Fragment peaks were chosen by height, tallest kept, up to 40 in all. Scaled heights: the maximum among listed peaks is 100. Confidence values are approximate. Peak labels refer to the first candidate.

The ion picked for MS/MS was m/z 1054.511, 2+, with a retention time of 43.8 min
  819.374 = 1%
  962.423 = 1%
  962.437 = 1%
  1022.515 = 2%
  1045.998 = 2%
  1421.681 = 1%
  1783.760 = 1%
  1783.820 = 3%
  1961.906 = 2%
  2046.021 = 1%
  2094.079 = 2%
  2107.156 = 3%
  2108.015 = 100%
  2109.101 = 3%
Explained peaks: 819.374 = y15 2+, 962.423 = b9, 1022.515 = p-CH4SO 2+, 1045.998 = p-NH3 2+, 1421.681 = y13, 1961.906 = b18, 2108.015 = p
Putative peptide: [-17.0265]-QLVFSEM[+15.9949]GAYATHNVSNIK
Confidence: possible

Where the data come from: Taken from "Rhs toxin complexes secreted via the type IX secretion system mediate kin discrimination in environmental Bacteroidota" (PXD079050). Biological source: Chryseobacterium nematophagum. The sample: material: culture supernatant (secreted proteins); genotype: wild type; time: overnight culture; extract: TCA precipitation. Peptides were generated by digestion with trypsin. Spectra from timsTOF HT.